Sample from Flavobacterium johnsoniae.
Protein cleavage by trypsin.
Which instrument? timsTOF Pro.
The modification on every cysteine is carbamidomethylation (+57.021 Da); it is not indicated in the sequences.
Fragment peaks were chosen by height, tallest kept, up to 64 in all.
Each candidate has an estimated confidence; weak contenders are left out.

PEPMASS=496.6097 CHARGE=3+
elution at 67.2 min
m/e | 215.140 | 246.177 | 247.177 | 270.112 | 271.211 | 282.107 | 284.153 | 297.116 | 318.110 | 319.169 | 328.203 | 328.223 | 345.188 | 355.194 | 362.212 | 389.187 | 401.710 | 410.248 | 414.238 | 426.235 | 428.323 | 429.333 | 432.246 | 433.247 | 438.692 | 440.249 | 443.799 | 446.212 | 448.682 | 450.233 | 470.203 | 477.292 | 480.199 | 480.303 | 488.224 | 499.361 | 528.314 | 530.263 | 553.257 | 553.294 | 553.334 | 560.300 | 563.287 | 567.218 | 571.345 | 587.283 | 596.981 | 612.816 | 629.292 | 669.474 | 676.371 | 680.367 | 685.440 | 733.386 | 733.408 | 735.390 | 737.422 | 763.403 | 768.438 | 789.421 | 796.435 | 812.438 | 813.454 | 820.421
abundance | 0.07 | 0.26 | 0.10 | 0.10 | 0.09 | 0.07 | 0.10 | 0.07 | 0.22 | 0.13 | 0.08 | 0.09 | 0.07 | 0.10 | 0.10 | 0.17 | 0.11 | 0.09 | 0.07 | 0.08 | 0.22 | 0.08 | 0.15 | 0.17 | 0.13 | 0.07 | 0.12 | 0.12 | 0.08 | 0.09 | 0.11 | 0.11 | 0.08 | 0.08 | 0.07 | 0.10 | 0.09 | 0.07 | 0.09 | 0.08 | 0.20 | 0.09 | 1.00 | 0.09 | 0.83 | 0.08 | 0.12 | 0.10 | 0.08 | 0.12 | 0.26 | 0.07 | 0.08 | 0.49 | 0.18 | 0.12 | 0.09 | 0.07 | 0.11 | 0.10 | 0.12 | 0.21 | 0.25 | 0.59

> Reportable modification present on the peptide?
No modifications to list.

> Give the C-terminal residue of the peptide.
Lysine (K).

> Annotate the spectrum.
[(563.29, "y5"), (571.35, "b5"), (820.42, "y8"), (733.39, "y7"), (676.37, "y6"), (246.18, "y2"), (318.11, "int MAD"), (812.44, "b8"), (553.33, "b5-H2O"), (389.19, "int SGLM"), (432.25, "y4"), (401.71, "y8-H2O²⁺"), (612.82, "b12-H2O²⁺"), (328.22, "int ITI"), (450.23, "y9-H2O²⁺"), (737.42, "b7-H2O"), (414.24, "y4-H2O"), (680.37, "y13²⁺"), (215.14, "int IT")]

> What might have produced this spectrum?
KITIDPSGLMADVK
How sure: very high

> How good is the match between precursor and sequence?
Since the calculated m/z is 496.6094, the error works out to +0.5 ppm.

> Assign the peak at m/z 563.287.
m/z 563.287 is identified as y5, representing the last 5 residues (MADVK), charge 1+.

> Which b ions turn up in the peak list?
b5 and b8.

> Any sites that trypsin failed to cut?
n = 1; after K1.